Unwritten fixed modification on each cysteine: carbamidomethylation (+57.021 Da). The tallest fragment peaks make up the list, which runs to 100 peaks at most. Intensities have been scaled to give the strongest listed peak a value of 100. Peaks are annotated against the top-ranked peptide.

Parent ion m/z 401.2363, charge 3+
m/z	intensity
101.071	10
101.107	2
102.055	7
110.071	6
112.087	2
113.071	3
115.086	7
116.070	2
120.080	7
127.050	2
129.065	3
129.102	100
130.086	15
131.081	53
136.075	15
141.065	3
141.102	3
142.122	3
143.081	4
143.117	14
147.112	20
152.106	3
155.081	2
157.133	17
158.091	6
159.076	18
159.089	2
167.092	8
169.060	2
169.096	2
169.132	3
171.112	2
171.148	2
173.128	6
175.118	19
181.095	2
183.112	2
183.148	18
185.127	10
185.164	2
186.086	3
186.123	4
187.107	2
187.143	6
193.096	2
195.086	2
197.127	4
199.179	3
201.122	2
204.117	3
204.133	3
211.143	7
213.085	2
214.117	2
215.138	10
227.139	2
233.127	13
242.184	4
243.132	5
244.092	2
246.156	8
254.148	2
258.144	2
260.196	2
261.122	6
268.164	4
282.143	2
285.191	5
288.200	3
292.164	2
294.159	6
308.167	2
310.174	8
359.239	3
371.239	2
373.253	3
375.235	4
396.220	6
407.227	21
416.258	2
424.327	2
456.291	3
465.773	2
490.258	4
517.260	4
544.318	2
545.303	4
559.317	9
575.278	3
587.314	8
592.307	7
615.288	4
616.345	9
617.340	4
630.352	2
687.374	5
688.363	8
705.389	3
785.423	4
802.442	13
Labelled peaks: immonium Q 101.071; immonium K 101.107; y1-H2O 129.102; y1-NH3 130.086; a2 131.081; immonium Y 136.075; b2-H2O 141.065; y1 147.112; b2 159.076; y3^2+ 204.117; b3-H2O 254.148; internal PIG 268.164; y2-H2O 292.164; y2 310.174; internal PIGQ 396.220; y3 407.227; y8^2+ 465.773; y5-NH3 575.278; y5 592.307; y6-NH3 688.363; y6 705.389; y7 802.442
Matches:
- SALKPIGQPYK | 0.99
Modified residues: none
Formula: C56H92N14O15
Precursor mass error: +0.3 ppm
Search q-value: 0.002

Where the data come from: Enzyme: trypsin. Fragmentation was carried out by HCD, with Q Exactive HF as the instrument.